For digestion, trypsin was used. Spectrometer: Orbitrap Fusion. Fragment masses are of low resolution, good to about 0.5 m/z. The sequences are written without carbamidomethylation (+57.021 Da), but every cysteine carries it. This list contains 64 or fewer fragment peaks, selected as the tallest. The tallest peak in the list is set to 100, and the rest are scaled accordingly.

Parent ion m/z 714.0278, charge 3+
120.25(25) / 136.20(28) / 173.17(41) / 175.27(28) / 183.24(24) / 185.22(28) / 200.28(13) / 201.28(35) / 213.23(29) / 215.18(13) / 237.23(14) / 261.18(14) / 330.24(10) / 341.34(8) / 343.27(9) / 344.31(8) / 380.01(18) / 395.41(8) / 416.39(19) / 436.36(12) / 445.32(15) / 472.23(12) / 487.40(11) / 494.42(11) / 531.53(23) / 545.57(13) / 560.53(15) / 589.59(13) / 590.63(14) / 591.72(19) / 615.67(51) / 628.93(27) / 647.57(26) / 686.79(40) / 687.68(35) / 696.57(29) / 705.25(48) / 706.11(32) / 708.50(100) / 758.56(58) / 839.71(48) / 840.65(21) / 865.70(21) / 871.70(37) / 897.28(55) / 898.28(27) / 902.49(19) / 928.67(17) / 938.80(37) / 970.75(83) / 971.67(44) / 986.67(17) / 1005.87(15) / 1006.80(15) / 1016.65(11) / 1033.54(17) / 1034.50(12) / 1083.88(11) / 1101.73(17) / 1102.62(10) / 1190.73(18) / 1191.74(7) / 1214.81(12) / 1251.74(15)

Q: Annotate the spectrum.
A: Imm-F at 120.25; a(2) at 173.17; y(1) at 175.27; b(2)-H2O at 183.24; b(2) at 201.28; b(3)-H2O at 330.24; y(6)++ at 380.01; y(3) at 416.39; y(7)++ at 436.36; b(4)-H2O at 445.32; y(4) at 531.53; y(9)++ at 545.57; y(16)+++ at 647.57; precursor-H2O+++ at 708.50; y(6) at 758.56; y(14)++ at 839.71; y(7) at 871.70; y(15)++ at 897.28; b(8)-H2O at 902.49; y(16)++ at 970.75; b(9)-H2O at 1033.54; b(9)-H2O 13C at 1034.50

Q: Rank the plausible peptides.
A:
#1 EAFDFRPGMM[+15.9949]AINLDLKR (prob. 0.90)
#2 EAFDFRPGM[+15.9949]MAINLDLKR (prob. 0.05)
Same sequence; the site is what is uncertain.